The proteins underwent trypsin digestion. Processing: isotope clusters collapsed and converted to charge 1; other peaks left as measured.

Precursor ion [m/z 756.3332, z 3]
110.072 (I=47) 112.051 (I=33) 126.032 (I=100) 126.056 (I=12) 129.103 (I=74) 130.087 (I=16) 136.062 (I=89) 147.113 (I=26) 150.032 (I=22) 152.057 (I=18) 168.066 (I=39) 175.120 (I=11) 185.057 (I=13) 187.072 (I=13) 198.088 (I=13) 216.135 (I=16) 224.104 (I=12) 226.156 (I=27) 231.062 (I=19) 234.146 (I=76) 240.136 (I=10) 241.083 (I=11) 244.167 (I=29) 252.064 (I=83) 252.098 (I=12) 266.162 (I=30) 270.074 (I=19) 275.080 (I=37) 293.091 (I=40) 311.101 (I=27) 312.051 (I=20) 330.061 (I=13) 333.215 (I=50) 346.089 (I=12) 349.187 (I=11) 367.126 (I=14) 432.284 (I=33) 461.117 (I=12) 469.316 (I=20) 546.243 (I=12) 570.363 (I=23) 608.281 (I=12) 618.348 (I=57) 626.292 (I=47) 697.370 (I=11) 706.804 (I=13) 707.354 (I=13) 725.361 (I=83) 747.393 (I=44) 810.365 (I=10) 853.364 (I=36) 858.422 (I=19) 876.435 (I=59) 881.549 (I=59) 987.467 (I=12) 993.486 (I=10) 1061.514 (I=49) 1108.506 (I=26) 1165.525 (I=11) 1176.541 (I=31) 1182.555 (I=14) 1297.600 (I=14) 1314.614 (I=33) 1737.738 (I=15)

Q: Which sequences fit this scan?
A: HKGSSEVQS(+79.97)ADGQEEGEVVSK (0.99)

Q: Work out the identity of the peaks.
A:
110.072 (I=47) [immonium H] 112.051 (I=33) [?] 126.032 (I=100) [?] 126.056 (I=12) [?] 129.103 (I=74) [y1-H2O] 130.087 (I=16) [y1-NH3] 136.062 (I=89) [?] 147.113 (I=26) [y1] 150.032 (I=22) [?] 152.057 (I=18) [?] 168.066 (I=39) [?] 175.120 (I=11) [?] 185.057 (I=13) [?] 187.072 (I=13) [internal AD] 198.088 (I=13) [?] 216.135 (I=16) [y2-H2O] 224.104 (I=12) [?] 226.156 (I=27) [?] 231.062 (I=19) [?] 234.146 (I=76) [y2] 240.136 (I=10) [?] 241.083 (I=11) [?] 244.167 (I=29) [?] 252.064 (I=83) [?] 252.098 (I=12) [?] 266.162 (I=30) [b2] 270.074 (I=19) [?] 275.080 (I=37) [?] 293.091 (I=40) [?] 311.101 (I=27) [?] 312.051 (I=20) [?] 330.061 (I=13) [?] 333.215 (I=50) [y3] 346.089 (I=12) [?] 349.187 (I=11) [?] 367.126 (I=14) [?] 432.284 (I=33) [y4] 461.117 (I=12) [?] 469.316 (I=20) [?] 546.243 (I=12) [?] 570.363 (I=23) [?] 608.281 (I=12) [b6-H2O] 618.348 (I=57) [y6] 626.292 (I=47) [b6] 697.370 (I=11) [a7] 706.804 (I=13) [?] 707.354 (I=13) [b7-H2O] 725.361 (I=83) [b7] 747.393 (I=44) [y7] 810.365 (I=10) [?] 853.364 (I=36) [?] 858.422 (I=19) [y8-H2O] 876.435 (I=59) [y8] 881.549 (I=59) [?] 987.467 (I=12) [y9-NH3] 993.486 (I=10) [b10-H3PO4] 1061.514 (I=49) [y10] 1108.506 (I=26) [b11-H3PO4] 1165.525 (I=11) [b12-H3PO4] 1176.541 (I=31) [y11] 1182.555 (I=14) [?] 1297.600 (I=14) [?] 1314.614 (I=33) [?] 1737.738 (I=15) [b17-H3PO4]

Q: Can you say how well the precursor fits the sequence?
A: Error +1.2 ppm vs. calculated m/z 756.3323.

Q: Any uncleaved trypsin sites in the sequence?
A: Yes, 1: after K2.